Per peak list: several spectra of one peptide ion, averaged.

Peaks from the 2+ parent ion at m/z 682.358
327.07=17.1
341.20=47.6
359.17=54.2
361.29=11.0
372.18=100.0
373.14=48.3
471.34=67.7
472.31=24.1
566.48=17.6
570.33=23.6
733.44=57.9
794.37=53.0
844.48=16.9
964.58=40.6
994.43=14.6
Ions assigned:
471.34	y4
570.33	y5 +V
733.44	y6 +Y
372.18	b3 +Q(-17.03)IF
794.37	b6 +MQY
341.20	y3-NH3
844.48	y7-NH3
472.31	y4 isotope
Sequences that fit: {"Q(-17.03)IFMQYVLPNK": 0.90}
Modifications: cyclisation to pyroglutamate on Q1; Elemental formula: C65H98N14O16S; Backbone bonds with an ion: 4 of 10; Taxon: Escherichia coli

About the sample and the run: Taxon: Escherichia coli. Ion dissociation was performed by HCD. Expect fragment mass errors of up to 0.5 m/z.